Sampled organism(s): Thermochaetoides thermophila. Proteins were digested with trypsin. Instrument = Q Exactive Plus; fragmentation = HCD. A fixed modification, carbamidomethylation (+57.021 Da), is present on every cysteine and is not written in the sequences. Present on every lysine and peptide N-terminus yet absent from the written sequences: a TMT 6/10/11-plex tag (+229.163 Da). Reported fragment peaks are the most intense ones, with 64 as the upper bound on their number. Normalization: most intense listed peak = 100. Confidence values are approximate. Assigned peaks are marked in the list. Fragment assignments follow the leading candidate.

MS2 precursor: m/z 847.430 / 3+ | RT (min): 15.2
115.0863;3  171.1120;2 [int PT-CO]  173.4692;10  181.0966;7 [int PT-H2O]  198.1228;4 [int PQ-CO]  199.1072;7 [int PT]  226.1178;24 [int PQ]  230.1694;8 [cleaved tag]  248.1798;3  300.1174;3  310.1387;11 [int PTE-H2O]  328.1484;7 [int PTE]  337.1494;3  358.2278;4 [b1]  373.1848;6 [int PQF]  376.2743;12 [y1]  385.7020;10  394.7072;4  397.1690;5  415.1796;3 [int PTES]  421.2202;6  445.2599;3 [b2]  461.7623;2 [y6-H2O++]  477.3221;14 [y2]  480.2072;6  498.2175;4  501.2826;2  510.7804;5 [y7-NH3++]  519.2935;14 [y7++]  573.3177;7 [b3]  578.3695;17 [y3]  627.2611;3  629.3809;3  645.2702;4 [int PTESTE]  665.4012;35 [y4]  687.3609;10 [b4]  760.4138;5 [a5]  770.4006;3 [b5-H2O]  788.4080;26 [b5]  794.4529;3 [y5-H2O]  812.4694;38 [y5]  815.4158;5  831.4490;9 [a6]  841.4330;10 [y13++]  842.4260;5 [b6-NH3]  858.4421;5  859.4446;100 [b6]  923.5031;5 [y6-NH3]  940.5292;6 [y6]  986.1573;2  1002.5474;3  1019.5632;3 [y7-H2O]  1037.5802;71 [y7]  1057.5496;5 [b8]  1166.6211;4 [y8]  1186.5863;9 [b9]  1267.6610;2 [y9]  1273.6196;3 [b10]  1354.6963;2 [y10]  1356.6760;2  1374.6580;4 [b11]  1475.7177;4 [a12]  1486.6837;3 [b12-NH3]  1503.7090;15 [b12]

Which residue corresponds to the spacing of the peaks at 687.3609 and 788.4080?
Gap 101.0471: threonine (T), residue mass 101.0477.

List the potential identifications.
#1 QSQNTAPTESTEPQFSTTK [0.99]

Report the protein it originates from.
UBL3-like ubiquitin domain-containing protein (CTHT_0039510, G0S4A8, Chaetomium thermophilum), residues 16 to 34.

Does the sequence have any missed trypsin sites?
Missed cleavages: none.

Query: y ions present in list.
y1, y2, y3, y4, y5, y6, y7, y8, y9, y10 and y13.